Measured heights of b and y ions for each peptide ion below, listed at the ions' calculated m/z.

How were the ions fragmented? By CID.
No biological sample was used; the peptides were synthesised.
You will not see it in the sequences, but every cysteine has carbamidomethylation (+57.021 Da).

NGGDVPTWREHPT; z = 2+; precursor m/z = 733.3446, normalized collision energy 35
217.118 11 y2
229.093 1 b3
344.120 18 b4
354.177 3 y3
413.204 1 y6^2
443.188 7 b5
463.728 1 y7^2
483.220 1 y4
492.238 1 b9^2
512.254 9 y8^2
540.241 1 b6
561.788 58 y9^2
619.302 4 y10^2
625.289 35 b11^2
639.321 8 y5
641.289 1 b7
647.812 4 y11^2
673.815 13 b12^2
676.323 5 y12^2
825.400 4 y6
827.368 1 b8
926.448 4 y7
983.469 5 b9
1023.501 100 y8
1112.512 9 b10
1122.569 12 y9
1237.596 1 y10
1249.571 52 b11
1294.617 1 y11
1351.639 1 y12

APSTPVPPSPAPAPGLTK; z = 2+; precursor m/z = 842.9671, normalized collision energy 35
248.160 1 y2
256.129 1 b3
357.177 3 b4
361.245 2 y3
418.266 1 y4
426.253 2 y9^2
454.230 1 b5
515.319 16 y5
518.295 5 y11^2
553.298 20 b6
586.356 4 y6
616.356 1 y13^2
650.351 5 b7
683.409 13 y7
715.406 11 y15^2
747.404 3 b8
754.446 5 y8
807.448 17 y17^2
834.436 100 b9
851.499 4 y9
931.488 2 b10
938.531 3 y10
1002.525 11 b11
1035.583 7 y11
1099.578 1 b12
1132.636 79 y12
1170.615 14 b13
1231.704 2 y13
1267.668 1 b14
1324.690 2 b15
1328.757 13 y14
1429.805 1 y15
1437.774 2 b16
1516.837 1 y16
1538.821 4 b17

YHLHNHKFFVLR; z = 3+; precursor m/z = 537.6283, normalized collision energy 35
175.119 2 y1
276.140 1 b4^2
288.203 2 y2
301.130 46 b2
333.161 2 b5^2
341.208 1 y5^2
387.271 7 y3
401.691 4 b6^2
405.255 12 y6^2
414.214 19 b3
465.738 38 b7^2
473.785 7 y7^2
530.806 12 y8^2
534.340 4 y4
551.273 2 b4
599.336 32 y9^2
612.807 2 b9^2
655.878 100 y10^2
662.341 1 b10^2
665.315 3 b5
681.408 56 y5
718.883 3 b11^2
724.407 3 y11^2
802.374 8 b6
809.503 7 y6
930.469 1 b7
946.562 3 y7
1060.605 3 y8
1197.664 1 y9

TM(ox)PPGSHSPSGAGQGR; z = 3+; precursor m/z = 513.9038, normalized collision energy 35
175.119 1 y1
209.114 1 y4^2
232.140 1 y2
249.090 13 b2
316.659 1 y7^2
346.143 1 b3
362.658 1 b7^2
365.186 3 y8^2
406.174 4 b8^2
408.702 1 y9^2
417.220 1 y4
443.196 1 b4
454.700 1 b9^2
477.231 1 y10^2
488.258 1 y5
498.216 1 b10^2
500.217 1 b5
520.747 1 y11^2
545.279 1 y6
549.258 2 y12^2
562.245 1 b12^2
590.756 1 b13^2
597.784 3 y13^2
632.311 1 y7
646.311 100 y14^2
654.786 1 b14^2
683.296 1 b15^2
719.828 1 y15^2
724.308 1 b7
729.364 3 y8
811.340 1 b8
816.396 1 y9
1123.484 1 b12

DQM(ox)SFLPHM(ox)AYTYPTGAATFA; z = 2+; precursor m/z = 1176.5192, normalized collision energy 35
338.171 1 y3
391.128 4 b3
409.208 2 y4
478.160 2 b4
480.245 1 y5
537.267 3 y6
625.229 3 b5
638.314 2 y7
677.284 1 b11^2
735.367 85 y8
738.313 15 b6
759.340 1 y14^2
807.867 1 y15^2
809.339 5 b13^2
835.365 2 b7
857.866 1 b14^2
864.409 2 y16^2
898.430 35 y9
908.389 5 b15^2
936.900 4 b16^2
972.419 31 b17^2
972.424 31 b8
981.459 4 y18^2
999.478 46 y10
1054.976 2 y19^2
1119.006 11 y20^2
1119.460 12 b9
1131.995 85 b20^2
1162.542 5 y11
1190.497 8 b10
1233.579 2 y12
1353.560 28 b11
1380.614 2 y13
1454.608 28 b12
1517.673 2 y14
1614.726 39 y15
1617.671 100 b13
1714.724 1 b14
1727.810 10 y16
1815.772 8 b15
1872.793 3 b16
1874.878 2 y17
1943.830 8 b17
1961.910 2 y18

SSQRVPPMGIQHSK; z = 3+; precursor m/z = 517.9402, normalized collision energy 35
147.113 1 y1
175.071 4 b2
186.106 2 y3^2
230.119 2 b4^2
234.145 6 y2
250.135 1 y4^2
279.653 5 b5^2
303.130 4 b3
306.677 2 y5^2
328.180 30 b6^2
335.188 11 y6^2
371.204 7 y3
376.706 44 b7^2
400.708 3 y7^2
442.226 29 b8^2
449.234 10 y8^2
459.231 21 b4
470.737 13 b9^2
497.761 100 y9^2
499.262 44 y4
527.279 7 b10^2
547.295 4 y10^2
558.299 68 b5
591.308 5 b11^2
612.346 10 y5
625.345 11 y11^2
655.352 6 b6
659.838 20 b12^2
669.368 57 y6
689.375 25 y12^2
703.354 15 b13^2
732.891 3 y13^2
752.405 1 b7
800.408 17 y7
883.445 5 b8
897.461 23 y8
940.467 5 b9
994.514 4 y9
1053.551 1 b10
1093.582 1 y10
1181.609 1 b11

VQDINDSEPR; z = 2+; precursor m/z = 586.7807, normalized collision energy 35
175.119 1 y1
228.134 18 b2
272.172 24 y2
302.140 1 y5^2
343.161 15 b3
359.162 1 y6^2
401.214 6 y3
456.245 9 b4
473.217 1 y8^2
488.246 12 y4
537.247 15 y9^2
570.288 6 b5
603.273 10 y5
685.315 6 b6
717.316 38 y6
772.347 2 b7
830.400 15 y7
901.390 15 b8
945.427 100 y8
998.443 1 b9
1073.486 1 y9

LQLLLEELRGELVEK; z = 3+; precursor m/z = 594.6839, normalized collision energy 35
242.150 9 b2
276.155 1 y2
355.234 4 b3
375.224 1 y3
415.740 1 y7^2
468.318 2 b4
472.282 2 y8^2
488.308 1 y4
536.803 1 y9^2
554.840 1 b9^2
581.402 1 b5
583.351 3 b10^2
601.325 1 y10^2
647.872 1 b11^2
657.867 12 y11^2
674.372 1 y6
704.414 1 b12^2
710.445 1 b6
714.409 24 y12^2
753.948 1 b13^2
770.951 100 y13^2
818.469 1 b14^2
830.473 1 y7
834.980 5 y14^2
839.487 1 b7
943.557 1 y8
952.571 1 b8
1072.600 1 y9
1108.672 1 b9
1201.642 1 y10
1506.889 1 b13

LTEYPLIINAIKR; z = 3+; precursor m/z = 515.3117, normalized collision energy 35
152.111 1 y2^2
175.119 1 y1
215.139 6 b2
244.171 1 y4^2
301.193 1 y5^2
303.214 1 y2
344.182 1 b3
357.735 1 y6^2
414.277 1 y7^2
416.298 1 y3
470.819 1 y8^2
487.335 1 y4
507.245 1 b4
519.345 1 y9^2
600.877 18 y10^2
601.378 18 y5
604.298 1 b5
665.398 100 y11^2
685.408 1 b12^2
714.462 1 y6
715.922 24 y12^2
827.546 1 y7
830.466 1 b7
940.630 1 y8
943.550 1 b8
1037.683 1 y9
1057.593 1 b9
1200.746 1 y10

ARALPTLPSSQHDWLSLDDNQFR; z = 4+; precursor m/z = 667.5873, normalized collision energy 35
255.163 1 b5^2
282.648 1 y4^2
299.183 1 b3
305.687 1 b6^2
322.187 8 y2
340.162 2 y5^2
362.229 12 b7^2
397.675 3 y6^2
410.756 2 b8^2
412.267 2 b4
420.567 1 b12^3
450.246 3 y3
454.217 12 y7^2
454.272 12 b9^2
458.909 1 b13^3
497.733 14 y8^2
497.788 14 b10^2
509.319 2 b5
515.908 3 y12^3
520.935 4 b14^3
554.275 8 y9^2
558.594 8 y13^3
558.630 8 b15^3
561.817 2 b11^2
564.289 9 y4
587.604 14 y14^3
587.641 14 b16^3
610.367 13 b6
616.615 2 y15^3
625.336 3 b17^3
630.346 8 b12^2
647.315 6 y10^2
648.966 100 y16^3
679.316 18 y5
686.661 4 y17^3
702.020 3 b19^3
704.828 2 y11^2
720.343 1 y18^3
723.451 33 b7
773.358 4 y12^2
780.900 26 b14^2
790.389 2 y20^3
794.343 41 y6
820.504 1 b8
831.743 7 b22^3
837.387 35 y13^2
837.442 35 b15^2
880.958 30 b16^2
907.427 8 y7
907.536 8 b9
924.419 2 y15^2
937.500 5 b17^2
972.945 30 y16^2
994.459 8 y8
994.568 8 b10
1029.487 1 y17^2
1052.526 1 b19^2
1107.543 1 y9
1173.577 1 b21^2
1293.622 1 y10
1298.649 1 y22^2

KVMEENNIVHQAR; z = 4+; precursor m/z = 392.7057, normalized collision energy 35
171.096 1 y4^3
175.119 3 y1
180.109 1 b3^2
187.611 2 y3^2
204.119 1 y5^3
228.171 4 b2
241.814 1 y6^3
244.631 2 b4^2
246.156 2 y2
256.140 3 y4^2
279.828 8 y7^3
305.675 100 y5^2
309.152 4 b5^2
317.842 9 y8^3
359.211 9 b3
362.217 28 y6^2
366.173 8 b6^2
374.215 17 y3
398.869 1 b10^3
403.871 3 y10^3
419.238 22 y7^2
423.195 13 b7^2
441.556 4 b11^3
447.551 5 y11^3
476.260 23 y8^2
479.737 22 b8^2
480.574 5 y12^3
488.254 13 b4
511.274 2 y4
529.271 1 b9^2
540.781 7 y9^2
605.302 1 y10^2
610.342 1 y5
617.296 7 b5
697.348 1 b12^2
720.357 1 y12^2
731.339 1 b6
845.382 5 b7